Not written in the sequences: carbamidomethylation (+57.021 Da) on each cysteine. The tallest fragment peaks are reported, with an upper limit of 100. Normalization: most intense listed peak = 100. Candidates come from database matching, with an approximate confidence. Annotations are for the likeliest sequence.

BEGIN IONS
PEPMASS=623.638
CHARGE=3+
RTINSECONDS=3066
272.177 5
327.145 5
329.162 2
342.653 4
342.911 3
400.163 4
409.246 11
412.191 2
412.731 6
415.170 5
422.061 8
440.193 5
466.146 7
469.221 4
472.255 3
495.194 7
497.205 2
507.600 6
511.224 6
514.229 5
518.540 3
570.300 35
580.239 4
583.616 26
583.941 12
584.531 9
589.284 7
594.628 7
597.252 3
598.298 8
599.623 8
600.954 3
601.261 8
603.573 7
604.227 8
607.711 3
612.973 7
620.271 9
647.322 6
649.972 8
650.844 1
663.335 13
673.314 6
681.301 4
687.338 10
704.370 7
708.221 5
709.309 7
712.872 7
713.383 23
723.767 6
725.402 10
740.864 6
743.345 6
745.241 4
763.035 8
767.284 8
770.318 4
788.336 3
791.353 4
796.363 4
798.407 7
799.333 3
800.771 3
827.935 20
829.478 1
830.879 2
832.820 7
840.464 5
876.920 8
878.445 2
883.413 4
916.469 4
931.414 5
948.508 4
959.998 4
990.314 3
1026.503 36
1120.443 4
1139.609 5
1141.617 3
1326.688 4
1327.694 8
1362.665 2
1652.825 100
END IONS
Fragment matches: 409.246 y3 | 1026.503 y9 | 1139.609 y10 | 570.300 y10(2+) | 663.335 y11(2+) | 712.872 y12(2+) | 798.407 y14(2+) | 1652.825 y15 | 594.628 y16(3+) | 704.370 y12-NH3(2+)
Putative peptide: SEGGNVWLDADKTSVYK (90%)
Formula: C82H125N21O29
Calculated mass: 1867.8952 Da
Share of listed intensity explained: 34%
Cleavages seen: 8 of 16
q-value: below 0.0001
Organism: Flavobacterium johnsoniae
Measured neutral mass: 1867.892 Da
Residues whose order the peaks leave open: G4-N5, D9-S14, V15-K17

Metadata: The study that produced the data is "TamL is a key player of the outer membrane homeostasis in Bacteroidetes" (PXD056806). The sample analysed here came from Flavobacterium johnsoniae. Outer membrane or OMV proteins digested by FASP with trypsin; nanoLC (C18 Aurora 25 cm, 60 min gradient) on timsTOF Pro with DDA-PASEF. Peptides were generated by digestion with trypsin. Measured on timsTOF Pro.